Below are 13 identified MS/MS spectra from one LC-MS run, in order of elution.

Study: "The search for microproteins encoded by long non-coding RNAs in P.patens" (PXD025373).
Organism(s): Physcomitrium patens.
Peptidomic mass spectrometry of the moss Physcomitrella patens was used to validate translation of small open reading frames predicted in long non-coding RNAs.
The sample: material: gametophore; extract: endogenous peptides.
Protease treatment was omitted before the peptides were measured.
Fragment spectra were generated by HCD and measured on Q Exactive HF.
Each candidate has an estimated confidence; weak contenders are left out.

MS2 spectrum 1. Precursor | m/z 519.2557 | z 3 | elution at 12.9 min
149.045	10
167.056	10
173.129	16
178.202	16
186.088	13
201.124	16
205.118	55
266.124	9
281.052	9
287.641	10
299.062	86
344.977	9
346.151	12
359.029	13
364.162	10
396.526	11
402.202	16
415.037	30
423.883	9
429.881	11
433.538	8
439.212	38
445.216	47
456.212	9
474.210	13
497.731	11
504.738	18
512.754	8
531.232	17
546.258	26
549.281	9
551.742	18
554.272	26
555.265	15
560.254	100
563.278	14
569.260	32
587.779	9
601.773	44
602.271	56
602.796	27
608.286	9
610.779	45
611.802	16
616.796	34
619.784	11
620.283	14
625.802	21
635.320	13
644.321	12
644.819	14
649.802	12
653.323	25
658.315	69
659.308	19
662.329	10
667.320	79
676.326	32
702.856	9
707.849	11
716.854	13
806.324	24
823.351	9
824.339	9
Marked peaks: 205.118 [y2]; 364.162 [b3]; 620.283 [b6]; 824.339 [b8]; 569.260 [b11²⁺]; 625.802 [b12²⁺]; 676.326 [b13²⁺]; 346.151 [b3-H2O]; 474.210 [b4-H2O]; 531.232 [b5-H2O]; 602.271 [b6-H2O]; 806.324 [b8-H2O]; 560.254 [b11-H2O²⁺]; 616.796 [b12-H2O²⁺]; 667.320 [b13-H2O²⁺]; 716.854 [b14-H2O²⁺]; 186.088 [internal GAG]
Proposed sequence: EPHQGAGM(+15.99)KGQITVS - 0.90
Modified residues: oxidation on M8
Theoretical neutral mass: 1554.7460 Da
Share of listed intensity explained: 37%
Organism: Physcomitrium patens

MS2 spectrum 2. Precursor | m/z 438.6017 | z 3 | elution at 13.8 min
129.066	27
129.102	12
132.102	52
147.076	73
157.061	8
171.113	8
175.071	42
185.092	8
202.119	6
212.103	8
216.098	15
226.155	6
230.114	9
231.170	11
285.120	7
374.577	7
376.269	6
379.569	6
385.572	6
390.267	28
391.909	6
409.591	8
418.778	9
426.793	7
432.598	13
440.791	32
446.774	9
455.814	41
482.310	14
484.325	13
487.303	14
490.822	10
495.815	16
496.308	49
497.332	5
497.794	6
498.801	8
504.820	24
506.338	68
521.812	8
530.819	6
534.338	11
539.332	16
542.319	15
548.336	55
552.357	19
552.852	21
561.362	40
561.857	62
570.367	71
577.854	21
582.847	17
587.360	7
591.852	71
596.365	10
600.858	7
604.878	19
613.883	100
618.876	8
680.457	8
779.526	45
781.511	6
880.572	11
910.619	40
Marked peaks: 132.102 [y1]; 231.170 [y2]; 910.619 [y8]; 455.814 [y8²⁺]; 506.338 [y9²⁺]; 570.367 [y10²⁺]; 613.883 [y11²⁺]; 409.591 [y11³⁺]; 175.071 [b2]; 542.319 [b10²⁺]; 591.852 [b11²⁺]; 497.332 [y9-H2O²⁺]; 561.362 [y10-H2O²⁺]; 561.857 [y10-NH3²⁺]; 604.878 [y11-H2O²⁺]; 157.061 [b2-H2O]; 285.120 [b3-H2O]; 497.794 [b9-H2O²⁺]; 582.847 [b11-H2O²⁺]; 147.076 [a2]; 432.598 [p-H2O³⁺]; 171.113 [internal VA]; 202.119 [internal QT-CO]; 212.103 [internal QT-H2O]; 216.098 [internal SQ]; 226.155 [internal PK]; 230.114 [internal QT]; 680.457 [internal PKRKVA]
Proposed sequence: SSQTPKRKVAVL - 0.99
Modified residues: none
Theoretical neutral mass: 1312.7827 Da
Share of listed intensity explained: 60%
Organism: Physcomitrium patens

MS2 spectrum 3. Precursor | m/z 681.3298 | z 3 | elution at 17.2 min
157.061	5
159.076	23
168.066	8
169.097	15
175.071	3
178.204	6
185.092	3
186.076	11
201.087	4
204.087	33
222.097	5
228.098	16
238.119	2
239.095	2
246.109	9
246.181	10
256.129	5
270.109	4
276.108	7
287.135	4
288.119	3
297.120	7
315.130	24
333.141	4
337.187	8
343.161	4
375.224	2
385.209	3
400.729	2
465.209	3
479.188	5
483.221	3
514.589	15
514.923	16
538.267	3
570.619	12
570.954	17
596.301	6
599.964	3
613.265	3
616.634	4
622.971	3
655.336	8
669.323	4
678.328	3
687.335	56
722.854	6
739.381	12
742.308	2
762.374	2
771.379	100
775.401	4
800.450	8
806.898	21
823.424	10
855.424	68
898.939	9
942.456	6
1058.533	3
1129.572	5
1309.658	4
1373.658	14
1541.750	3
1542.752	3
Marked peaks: 246.181 [y2]; 375.224 [y3]; 800.450 [y7]; 400.729 [y7²⁺]; 1058.533 [y9]; 1129.572 [y10]; 1373.658 [y12]; 687.335 [y12²⁺]; 722.854 [y13²⁺]; 1541.750 [y14]; 771.379 [y14²⁺]; 806.898 [y15²⁺]; 855.424 [y16²⁺]; 898.939 [y17²⁺]; 942.456 [y18²⁺]; 159.076 [b2]; 246.109 [b3]; 333.141 [b4]; 669.323 [b8]; 1309.658 [y12-CH4SO]; 655.336 [y12-CH4SO²⁺]; 678.328 [y12-H2O²⁺]; 739.381 [y14-CH4SO²⁺]; 762.374 [y14-H2O²⁺]; 823.424 [y16-CH4SO²⁺]; 228.098 [b3-H2O]; 315.130 [b4-H2O]; 483.221 [b6-H2O]; 157.061 [internal SS-H2O]; 169.097 [internal PA]; 175.071 [internal SS]; 185.092 [internal SP]; 201.087 [internal AE]; 238.119 [internal SPA-H2O]; 256.129 [internal SPA]; 337.187 [internal PAPA]; 343.161 [internal ASSP]; 613.265 [internal PAPM(+15.99)AE]; 1542.752 [y14 iso1]
Proposed sequence: SASSPAPAPM(+15.99)AEEPKAEEVK - 0.99
Modified residues: oxidation on M10
Theoretical neutral mass: 2040.9674 Da
Share of listed intensity explained: 73%
Organism: Physcomitrium patens

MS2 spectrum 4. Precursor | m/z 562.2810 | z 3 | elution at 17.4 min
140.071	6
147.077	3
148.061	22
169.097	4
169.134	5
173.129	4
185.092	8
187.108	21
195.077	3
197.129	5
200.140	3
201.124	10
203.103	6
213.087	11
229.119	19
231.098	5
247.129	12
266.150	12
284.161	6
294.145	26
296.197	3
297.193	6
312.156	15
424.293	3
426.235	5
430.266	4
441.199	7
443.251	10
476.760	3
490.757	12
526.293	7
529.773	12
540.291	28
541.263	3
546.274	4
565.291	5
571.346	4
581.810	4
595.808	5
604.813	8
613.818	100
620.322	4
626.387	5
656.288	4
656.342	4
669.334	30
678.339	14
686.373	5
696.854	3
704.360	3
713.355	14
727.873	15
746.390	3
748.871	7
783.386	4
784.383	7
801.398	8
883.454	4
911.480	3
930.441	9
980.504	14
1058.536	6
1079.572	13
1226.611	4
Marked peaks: 148.061 [y1]; 247.129 [y2]; 443.251 [y4]; 571.346 [y5]; 686.373 [y6]; 801.398 [y7]; 930.441 [y8]; 1058.536 [y9]; 529.773 [y9²⁺]; 565.291 [y10²⁺]; 613.818 [y11²⁺]; 678.339 [y12²⁺]; 727.873 [y13²⁺]; 231.098 [b2]; 229.119 [y2-H2O]; 783.386 [y7-H2O]; 604.813 [y11-H2O²⁺]; 213.087 [b2-H2O]; 312.156 [b3-H2O]; 441.199 [b4-H2O]; 203.103 [a2]; 169.097 [internal PA]; 169.134 [internal PV-CO]; 173.129 [internal TV-CO]; 197.129 [internal PV]; 200.140 [internal AK]; 201.124 [internal TV]; 296.197 [internal PVV]; 297.193 [internal PAK]; 424.293 [internal KPVV]; 426.235 [internal EPAK]; 541.263 [internal PAKED]; 656.288 [internal PAKEDD]
Proposed sequence: ETVEPAKEDDKPVVE - 0.99
Modified residues: none
Theoretical neutral mass: 1683.8203 Da
Share of listed intensity explained: 57%
Organism: Physcomitrium patens

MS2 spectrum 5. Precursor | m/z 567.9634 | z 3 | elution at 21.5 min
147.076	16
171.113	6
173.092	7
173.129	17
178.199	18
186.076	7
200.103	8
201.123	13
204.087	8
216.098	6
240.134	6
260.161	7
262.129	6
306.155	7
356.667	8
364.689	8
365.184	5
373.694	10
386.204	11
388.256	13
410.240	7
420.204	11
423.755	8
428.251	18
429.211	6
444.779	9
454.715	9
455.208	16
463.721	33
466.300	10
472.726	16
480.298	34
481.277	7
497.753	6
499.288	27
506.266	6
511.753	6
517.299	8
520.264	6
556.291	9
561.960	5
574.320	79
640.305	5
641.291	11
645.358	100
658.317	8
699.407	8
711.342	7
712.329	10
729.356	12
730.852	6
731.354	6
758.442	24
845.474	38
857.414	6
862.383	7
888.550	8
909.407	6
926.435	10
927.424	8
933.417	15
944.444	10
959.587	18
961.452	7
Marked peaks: 147.076 [y1]; 260.161 [y2]; 388.256 [y3]; 517.299 [y4]; 574.320 [y5]; 645.358 [y6]; 758.442 [y7]; 845.474 [y8]; 658.317 [b6]; 729.356 [b7]; 365.184 [b7²⁺]; 857.414 [b8]; 429.211 [b8²⁺]; 944.444 [b9]; 472.726 [b9²⁺]; 499.288 [y4-H2O]; 640.305 [b6-H2O]; 641.291 [b6-NH3]; 711.342 [b7-H2O]; 712.329 [b7-NH3]; 356.667 [b7-NH3²⁺]; 420.204 [b8-H2O²⁺]; 926.435 [b9-H2O]; 927.424 [b9-NH3]; 463.721 [b9-H2O²⁺]; 520.264 [b10-H2O²⁺]; 216.098 [a2]; 561.960 [p-H2O³⁺]; 173.129 [internal SL-CO]; 200.103 [internal QA]; 201.123 [internal SL]; 386.204 [internal AGEK]; 428.251 [internal GEKL]
Proposed sequence: QDKASQAQSLAGEKLQ - 0.99
Modified residues: none
Theoretical neutral mass: 1700.8693 Da
Share of listed intensity explained: 66%
Organism: Physcomitrium patens

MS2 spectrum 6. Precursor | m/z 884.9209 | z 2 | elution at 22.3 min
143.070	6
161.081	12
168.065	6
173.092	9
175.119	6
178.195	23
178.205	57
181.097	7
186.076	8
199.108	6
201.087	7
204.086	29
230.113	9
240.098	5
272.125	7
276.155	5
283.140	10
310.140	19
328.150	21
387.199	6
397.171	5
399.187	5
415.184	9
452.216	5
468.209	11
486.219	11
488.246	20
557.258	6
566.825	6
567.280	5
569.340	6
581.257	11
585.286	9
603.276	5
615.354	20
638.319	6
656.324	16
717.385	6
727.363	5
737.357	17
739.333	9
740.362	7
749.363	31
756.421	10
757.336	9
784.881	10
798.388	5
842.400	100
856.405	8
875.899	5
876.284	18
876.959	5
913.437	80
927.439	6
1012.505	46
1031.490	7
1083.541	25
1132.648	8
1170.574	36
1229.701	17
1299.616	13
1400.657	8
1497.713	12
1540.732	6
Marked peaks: 175.119 [y1]; 387.199 [y3]; 488.246 [y4]; 603.276 [y5]; 842.400 [y8]; 913.437 [y9]; 1012.505 [y10]; 1083.541 [y11]; 1170.574 [y12]; 1299.616 [y13]; 1400.657 [y14]; 1497.713 [y15]; 749.363 [y15²⁺]; 784.881 [y16²⁺]; 201.087 [b2]; 272.125 [b3]; 757.336 [b8]; 856.405 [b9]; 927.439 [b10]; 740.362 [y15-H2O²⁺]; 452.216 [b5-H2O]; 581.257 [b6-H2O]; 173.092 [a2]; 181.097 [internal PT-H2O]; 199.108 [internal PT]; 310.140 [internal PTE-H2O]; 328.150 [internal PTE]; 399.187 [internal APTE]; 415.184 [internal PTES]; 486.219 [internal PTESA]; 585.286 [internal PTESAV]
Proposed sequence: EAAPTESAVAPAADTPDR - 0.99
Modified residues: none
Theoretical neutral mass: 1767.8275 Da
Share of listed intensity explained: 60%
Organism: Physcomitrium patens

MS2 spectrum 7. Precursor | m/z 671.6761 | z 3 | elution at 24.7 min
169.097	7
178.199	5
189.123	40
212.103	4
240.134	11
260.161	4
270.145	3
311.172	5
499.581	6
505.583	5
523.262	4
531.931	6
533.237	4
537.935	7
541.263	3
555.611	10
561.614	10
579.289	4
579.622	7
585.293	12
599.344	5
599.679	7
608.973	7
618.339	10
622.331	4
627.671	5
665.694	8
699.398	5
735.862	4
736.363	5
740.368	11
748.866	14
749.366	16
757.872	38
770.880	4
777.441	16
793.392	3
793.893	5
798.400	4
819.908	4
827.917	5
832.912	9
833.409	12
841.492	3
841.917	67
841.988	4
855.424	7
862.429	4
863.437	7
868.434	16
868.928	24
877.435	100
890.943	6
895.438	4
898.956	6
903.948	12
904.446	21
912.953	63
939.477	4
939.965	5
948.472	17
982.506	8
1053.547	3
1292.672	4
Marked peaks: 189.123 [y2]; 260.161 [y3]; 740.368 [b7]; 982.506 [b9]; 757.872 [b14²⁺]; 841.917 [b16²⁺]; 877.435 [b17²⁺]; 912.953 [b18²⁺]; 948.472 [b19²⁺]; 898.956 [y18-H2O²⁺]; 748.866 [b14-H2O²⁺]; 832.912 [b16-H2O²⁺]; 833.409 [b16-NH3²⁺]; 868.434 [b17-H2O²⁺]; 868.928 [b17-NH3²⁺]; 903.948 [b18-H2O²⁺]; 904.446 [b18-NH3²⁺]; 939.965 [b19-NH3²⁺]; 169.097 [internal PA]; 212.103 [internal NP]; 240.134 [internal PAA]; 270.145 [internal TPA]; 311.172 [internal PAAA]; 533.237 [internal PNYGT]; 749.366 [b14-H2O²⁺ iso1]
Proposed sequence: TPGDRNVKNPNYGTPAAAAV - 0.90
Modified residues: none
Theoretical neutral mass: 2012.0076 Da
Share of listed intensity explained: 69%
Organism: Physcomitrium patens

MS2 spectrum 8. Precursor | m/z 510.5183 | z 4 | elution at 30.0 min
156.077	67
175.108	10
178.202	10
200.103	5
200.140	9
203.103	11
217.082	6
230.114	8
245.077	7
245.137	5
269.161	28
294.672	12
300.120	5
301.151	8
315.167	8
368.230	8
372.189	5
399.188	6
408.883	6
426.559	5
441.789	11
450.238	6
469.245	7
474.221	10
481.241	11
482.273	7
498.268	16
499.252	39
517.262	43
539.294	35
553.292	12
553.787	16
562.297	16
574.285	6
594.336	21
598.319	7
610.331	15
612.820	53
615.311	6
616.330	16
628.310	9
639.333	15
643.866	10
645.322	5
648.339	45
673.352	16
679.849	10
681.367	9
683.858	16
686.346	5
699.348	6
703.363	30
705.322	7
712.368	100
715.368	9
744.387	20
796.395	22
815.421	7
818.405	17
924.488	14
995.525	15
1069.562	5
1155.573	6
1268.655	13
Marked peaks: 156.077 [y1]; 269.161 [y2]; 368.230 [y3]; 482.273 [y4]; 539.294 [y5]; 610.331 [y6]; 681.367 [y7]; 796.395 [y8]; 924.488 [y9]; 995.525 [y10]; 498.268 [y10²⁺]; 562.297 [y11²⁺]; 612.820 [y12²⁺]; 408.883 [y12³⁺]; 648.339 [y13²⁺]; 683.858 [y14²⁺]; 712.368 [y15²⁺]; 200.140 [b2]; 315.167 [b3]; 517.262 [b5]; 616.330 [b6]; 673.352 [b7]; 744.387 [b8]; 815.421 [b9]; 679.849 [b14²⁺]; 715.368 [b15²⁺]; 553.292 [y11-H2O²⁺]; 553.787 [y11-NH3²⁺]; 639.333 [y13-H2O²⁺]; 703.363 [y15-H2O²⁺]; 399.188 [b4-NH3]; 499.252 [b5-H2O]; 598.319 [b6-H2O]; 175.108 [internal TT-CO]; 200.103 [internal QA]; 203.103 [internal TT]; 217.082 [internal DT]; 230.114 [internal TQ]; 301.151 [internal ATQ]; 372.189 [internal AATQ]
Proposed sequence: AKDTTVGAATQAKDAAGNVLH - 0.99
Modified residues: none
Theoretical neutral mass: 2038.0443 Da
Share of listed intensity explained: 79%
Organism: Physcomitrium patens

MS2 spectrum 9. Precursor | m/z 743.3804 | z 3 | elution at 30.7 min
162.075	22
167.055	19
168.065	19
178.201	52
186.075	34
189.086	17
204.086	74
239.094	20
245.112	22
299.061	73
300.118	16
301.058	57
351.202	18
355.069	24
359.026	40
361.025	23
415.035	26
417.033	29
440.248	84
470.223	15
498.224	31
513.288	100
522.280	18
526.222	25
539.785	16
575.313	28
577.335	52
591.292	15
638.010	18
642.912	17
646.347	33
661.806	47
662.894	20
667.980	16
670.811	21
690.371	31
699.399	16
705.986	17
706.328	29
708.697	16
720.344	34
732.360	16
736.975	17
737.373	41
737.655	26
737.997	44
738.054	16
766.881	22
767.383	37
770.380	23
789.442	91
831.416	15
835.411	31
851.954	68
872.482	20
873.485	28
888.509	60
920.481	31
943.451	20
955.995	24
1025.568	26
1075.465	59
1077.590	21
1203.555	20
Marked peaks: 690.371 [y6]; 789.442 [y7]; 888.509 [y8]; 1025.568 [y9]; 513.288 [y9²⁺]; 577.335 [y10²⁺]; 851.954 [y15²⁺]; 920.481 [y16²⁺]; 955.995 [y17²⁺]; 189.086 [b2]; 526.222 [b5]; 1075.465 [b10]; 1203.555 [b11]; 670.811 [b12²⁺]; 720.344 [b13²⁺]; 300.118 [b3-H2O]; 661.806 [b12-H2O²⁺]; 498.224 [a5]; 737.373 [p-H2O³⁺]
Proposed sequence: STEAHGTYLDKHVVTDRVLS - 0.90
Modified residues: none
Theoretical neutral mass: 2227.1233 Da
Share of listed intensity explained: 39%
Organism: Physcomitrium patens

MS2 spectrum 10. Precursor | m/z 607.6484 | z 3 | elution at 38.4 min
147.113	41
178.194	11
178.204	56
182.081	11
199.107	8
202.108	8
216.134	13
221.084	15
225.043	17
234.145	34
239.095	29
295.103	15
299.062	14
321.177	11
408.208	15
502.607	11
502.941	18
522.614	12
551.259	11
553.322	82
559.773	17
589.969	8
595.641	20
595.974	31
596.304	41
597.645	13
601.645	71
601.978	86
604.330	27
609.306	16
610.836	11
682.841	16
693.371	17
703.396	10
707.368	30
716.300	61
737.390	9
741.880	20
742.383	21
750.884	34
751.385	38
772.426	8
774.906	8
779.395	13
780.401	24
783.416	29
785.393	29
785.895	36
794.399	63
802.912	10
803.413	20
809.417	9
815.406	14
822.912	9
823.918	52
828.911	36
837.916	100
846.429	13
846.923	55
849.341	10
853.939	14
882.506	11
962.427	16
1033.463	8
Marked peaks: 147.113 [y1]; 234.145 [y2]; 321.177 [y3]; 408.208 [y4]; 604.330 [y6]; 703.396 [y7]; 553.322 [y10²⁺]; 610.836 [y11²⁺]; 502.607 [y13³⁺]; 716.300 [b5]; 559.773 [b8²⁺]; 609.306 [b9²⁺]; 707.368 [b11²⁺]; 750.884 [b12²⁺]; 794.399 [b13²⁺]; 837.916 [b14²⁺]; 216.134 [y2-H2O]; 809.417 [y14-NH3²⁺]; 551.259 [b8-NH3²⁺]; 741.880 [b12-H2O²⁺]; 785.393 [b13-H2O²⁺]; 828.911 [b14-H2O²⁺]; 601.645 [p-H2O³⁺]; 601.978 [p-NH3³⁺]; 502.941 [y13³⁺ iso1]; 742.383 [b12-H2O²⁺ iso1]; 751.385 [b12²⁺ iso1]; 785.895 [b13-H2O²⁺ iso1]
Proposed sequence: WEREDFVRVPVSSSK - 0.99
Modified residues: none
Theoretical neutral mass: 1819.9217 Da
Share of listed intensity explained: 59%

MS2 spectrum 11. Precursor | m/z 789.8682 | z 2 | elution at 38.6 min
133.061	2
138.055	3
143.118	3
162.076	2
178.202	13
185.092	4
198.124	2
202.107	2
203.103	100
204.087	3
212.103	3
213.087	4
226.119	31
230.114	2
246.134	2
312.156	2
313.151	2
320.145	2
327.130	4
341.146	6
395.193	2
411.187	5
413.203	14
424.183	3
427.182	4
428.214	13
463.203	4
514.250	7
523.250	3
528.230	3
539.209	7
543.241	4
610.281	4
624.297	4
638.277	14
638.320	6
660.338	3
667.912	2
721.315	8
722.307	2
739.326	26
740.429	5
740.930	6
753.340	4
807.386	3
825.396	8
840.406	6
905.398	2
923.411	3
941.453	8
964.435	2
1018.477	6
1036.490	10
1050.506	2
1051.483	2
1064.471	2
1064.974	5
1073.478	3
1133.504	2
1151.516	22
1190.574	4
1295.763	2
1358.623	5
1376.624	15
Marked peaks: 203.103 [y2]; 428.214 [y4]; 543.241 [y5]; 840.406 [y8]; 941.453 [y9]; 213.087 [b2]; 327.130 [b3]; 424.183 [b4]; 539.209 [b5]; 638.277 [b6]; 739.326 [b7]; 923.411 [b9]; 1036.490 [b10]; 1151.516 [b11]; 1376.624 [b13]; 313.151 [y3-H2O]; 411.187 [y4-NH3]; 638.320 [y6-H2O]; 721.315 [b7-H2O]; 905.398 [b9-H2O]; 1018.477 [b10-H2O]; 1133.504 [b11-H2O]; 1358.623 [b13-H2O]; 185.092 [a2]; 610.281 [a6]; 198.124 [internal PQ-CO]; 212.103 [internal PN]; 226.119 [internal PQ]; 312.156 [internal PDV]; 341.146 [internal DPQ]; 413.203 [internal PDVT]; 523.250 [internal PNPDV]; 624.297 [internal PNPDVT]
Proposed sequence: DPNPDVTPSIDPQPS - 0.99
Modified residues: none
Theoretical neutral mass: 1577.7209 Da
Share of listed intensity explained: 75%
Organism: Physcomitrium patens

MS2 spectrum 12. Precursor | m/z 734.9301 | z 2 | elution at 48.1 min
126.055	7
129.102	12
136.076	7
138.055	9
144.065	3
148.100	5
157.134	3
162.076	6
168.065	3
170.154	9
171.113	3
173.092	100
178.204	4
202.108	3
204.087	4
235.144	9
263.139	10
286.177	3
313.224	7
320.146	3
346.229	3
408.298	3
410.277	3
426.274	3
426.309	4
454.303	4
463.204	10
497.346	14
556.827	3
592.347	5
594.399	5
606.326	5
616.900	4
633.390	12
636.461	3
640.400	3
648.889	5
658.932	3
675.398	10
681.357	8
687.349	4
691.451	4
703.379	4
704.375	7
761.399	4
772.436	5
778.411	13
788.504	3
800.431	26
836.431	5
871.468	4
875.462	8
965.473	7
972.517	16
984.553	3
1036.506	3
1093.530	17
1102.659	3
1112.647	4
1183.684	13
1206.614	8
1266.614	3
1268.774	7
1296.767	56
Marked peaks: 173.092 [y2]; 286.177 [y3]; 681.357 [y8]; 778.411 [y9]; 875.462 [y10]; 972.517 [y11]; 313.224 [b3]; 426.309 [b4]; 497.346 [b5]; 594.399 [b6]; 691.451 [b7]; 788.504 [b8]; 1183.684 [b13]; 592.347 [b13²⁺]; 1296.767 [b14]; 648.889 [b14²⁺]; 408.298 [b4-H2O]; 157.134 [a2]; 1268.774 [a14]; 171.113 [internal GL]; 410.277 [internal KLAP]
Proposed sequence: AIKLAPPPPPSGGLPG - 0.99
Modified residues: none
Theoretical neutral mass: 1467.8449 Da
Share of listed intensity explained: 52%
Organism: Physcomitrium patens
Another precursor seems to contribute: VYLGAETTRSMGLA (2+, m/z 734.88): 263.139 [b2]; 836.431 [y8]; 965.473 [y9]; 1036.506 [y10]; 1093.530 [y11]; 1206.614 [y12]; 1266.614 [b12]

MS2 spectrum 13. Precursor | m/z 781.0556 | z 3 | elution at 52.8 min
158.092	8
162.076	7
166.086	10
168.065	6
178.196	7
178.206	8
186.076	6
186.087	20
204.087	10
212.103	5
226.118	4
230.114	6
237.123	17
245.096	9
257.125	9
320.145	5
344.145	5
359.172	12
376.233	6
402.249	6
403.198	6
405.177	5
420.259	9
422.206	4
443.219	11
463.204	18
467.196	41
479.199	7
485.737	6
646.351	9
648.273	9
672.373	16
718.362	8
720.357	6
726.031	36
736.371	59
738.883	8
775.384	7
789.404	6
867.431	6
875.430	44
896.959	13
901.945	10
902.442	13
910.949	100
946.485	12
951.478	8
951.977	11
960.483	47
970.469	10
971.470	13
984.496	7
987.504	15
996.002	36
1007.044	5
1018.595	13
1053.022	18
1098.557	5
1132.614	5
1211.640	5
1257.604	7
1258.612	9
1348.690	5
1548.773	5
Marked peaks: 166.086 [y1]; 237.123 [y2]; 422.206 [y4]; 1098.557 [b12]; 1211.640 [b13]; 1348.690 [b14]; 738.883 [b15²⁺]; 789.404 [b16²⁺]; 875.430 [b18²⁺]; 910.949 [b19²⁺]; 960.483 [b20²⁺]; 996.002 [b21²⁺]; 1053.022 [b22²⁺]; 405.177 [y4-NH3]; 720.357 [y14-NH3²⁺]; 226.118 [b3-H2O]; 867.431 [b10-H2O]; 901.945 [b19-H2O²⁺]; 902.442 [b19-NH3²⁺]; 951.478 [b20-H2O²⁺]; 951.977 [b20-NH3²⁺]; 775.384 [p-NH3³⁺]; 158.092 [internal AN-CO]; 186.087 [internal AN]; 212.103 [internal TQ-H2O]; 230.114 [internal TQ]; 257.125 [internal ANA]
Proposed sequence: AATQAKDAAGNVLHQTGDAVANAF - 0.99
Modified residues: none
Theoretical neutral mass: 2340.1458 Da
Share of listed intensity explained: 49%
Organism: Physcomitrium patens